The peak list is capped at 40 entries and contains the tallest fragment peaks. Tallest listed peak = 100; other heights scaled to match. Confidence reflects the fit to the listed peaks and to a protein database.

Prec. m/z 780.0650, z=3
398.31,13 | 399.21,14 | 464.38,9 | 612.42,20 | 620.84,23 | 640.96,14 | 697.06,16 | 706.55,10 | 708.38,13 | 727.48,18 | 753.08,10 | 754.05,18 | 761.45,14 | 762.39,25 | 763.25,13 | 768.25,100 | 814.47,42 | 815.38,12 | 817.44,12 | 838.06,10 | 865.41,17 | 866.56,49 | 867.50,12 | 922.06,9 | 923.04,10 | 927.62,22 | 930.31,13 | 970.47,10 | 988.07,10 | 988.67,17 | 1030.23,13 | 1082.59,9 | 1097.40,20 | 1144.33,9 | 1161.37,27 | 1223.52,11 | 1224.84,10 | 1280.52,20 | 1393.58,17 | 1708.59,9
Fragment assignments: 399.21 is y(3) +HSR | 612.42 is y(6) +GGV | 727.48 is y(7) +D | 814.47 is y(8) +S | 927.62 is y(9) +L | 464.38 is y(9)++ | 838.06 is y(16)++ | 866.56 is y(17)++ +G | 988.07 is y(19)++ +DQ | 708.38 is y(20)+++ +F | 706.55 is b(13)++ | 970.47 is b(19)++ | 1082.59 is b(21)++ +HS | 640.96 is b(12)-H2O++ | 754.05 is b(14)-H2O++ | 1030.23 is b(20)-H2O++ | 815.38 is y(8) isotope
Assignment: ESFDQGTLHLIGLLSDGGVHSR
Confidence: 99%
Alternatives: none
Modified residues: none; Chemical formula: C101H160N30O34; Intensity explained: 41%; Cleavages seen: 10 of 21; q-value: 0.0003; Source protein: phosphoglycerate mutase (2,3-diphosphoglycerate-independent) (Os05g0482700, B9FKT5); Taxon: Oryza sativa

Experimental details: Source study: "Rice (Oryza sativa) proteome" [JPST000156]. This one is from Oryza sativa. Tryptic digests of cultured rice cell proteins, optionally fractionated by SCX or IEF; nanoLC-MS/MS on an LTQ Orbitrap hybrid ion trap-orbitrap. Recorded for this sample: material: undifferentiated cultured cells; extract: tryptic digest. Digestion: trypsin. The mass spectrometer used for acquisition was LTQ Orbitrap. Fragment masses are of low resolution, good to about 0.5 m/z.